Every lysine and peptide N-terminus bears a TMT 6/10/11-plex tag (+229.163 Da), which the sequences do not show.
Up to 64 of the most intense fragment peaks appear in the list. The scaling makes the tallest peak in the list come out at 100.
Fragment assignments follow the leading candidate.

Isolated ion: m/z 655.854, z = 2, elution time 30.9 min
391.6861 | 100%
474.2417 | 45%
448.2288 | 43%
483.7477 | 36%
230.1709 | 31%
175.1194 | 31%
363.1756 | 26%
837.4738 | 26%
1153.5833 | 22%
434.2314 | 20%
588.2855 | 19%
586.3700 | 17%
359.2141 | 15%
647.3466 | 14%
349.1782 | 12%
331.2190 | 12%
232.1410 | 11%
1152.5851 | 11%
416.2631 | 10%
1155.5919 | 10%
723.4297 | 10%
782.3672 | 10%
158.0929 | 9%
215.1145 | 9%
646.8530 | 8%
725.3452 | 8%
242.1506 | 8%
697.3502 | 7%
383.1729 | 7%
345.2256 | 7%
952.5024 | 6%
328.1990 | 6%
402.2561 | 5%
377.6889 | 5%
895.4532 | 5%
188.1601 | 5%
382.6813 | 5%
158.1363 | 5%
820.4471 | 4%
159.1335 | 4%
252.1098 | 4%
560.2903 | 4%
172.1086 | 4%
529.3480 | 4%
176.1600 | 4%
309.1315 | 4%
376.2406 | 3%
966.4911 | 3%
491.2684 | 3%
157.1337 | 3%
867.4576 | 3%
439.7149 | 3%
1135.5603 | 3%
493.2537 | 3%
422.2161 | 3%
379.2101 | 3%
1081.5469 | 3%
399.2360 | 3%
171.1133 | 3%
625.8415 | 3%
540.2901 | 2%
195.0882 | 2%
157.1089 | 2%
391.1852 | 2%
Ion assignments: y1 (175.1194), y2 (232.1410), y3 (345.2256), y4 (416.2631), y5 (529.3480), y6 (586.3700), y7 (723.4297), y8 (837.4738), y9 (952.5024), b1 (359.2141), b2 (474.2417), b3 (588.2855), b4 (725.3452), b5 (782.3672), b5++ (391.6861), b6 (895.4532), b6++ (448.2288), b7 (966.4911), b7++ (483.7477), b8++ (540.2901), y1-H2O (157.1089), y1-NH3 (158.0929), y2-NH3 (215.1145), y3-NH3 (328.1990), y4-NH3 (399.2360), y8-NH3 (820.4471), b5-H2O++ (382.6813), b5-NH3++ (383.1729), b6-NH3++ (439.7149), a1 (331.2190), a3 (560.2903), a4 (697.3502), a6 (867.4576), parent-H2O++ (646.8530), parent-NH3++ (647.3466), internal GL (171.1133), internal HG (195.0882), internal GLA (242.1506), internal NH (252.1098), internal NHG (309.1315), internal HGLA (379.2101), internal NHGL (422.2161), cleaved tag (230.1709)
Suggested sequence: EDNHGLALGR
How sure: 0.99
Modified residues: only the fixed ones; Chemical formula: C52[13C]4H92N17[15N]O18; Calculated monoisotopic mass: 1309.6942 Da; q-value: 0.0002; Protein match: Delta-1-pyrroline-5-carboxylate synthase (P5CS, Q9VNW6); Neutral mass: 1309.693 Da

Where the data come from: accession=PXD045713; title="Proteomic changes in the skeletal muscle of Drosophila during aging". Sampled organism(s): Drosophila melanogaster. Experimental condition: run type: fraction series; strain: w1118; material: thorax (skeletal muscle), male; mixed conditions: age 1 week and 8 weeks; fraction: 1. Proteolytic enzyme: trypsin. Recorded with HCD fragmentation (instrument: Orbitrap Fusion).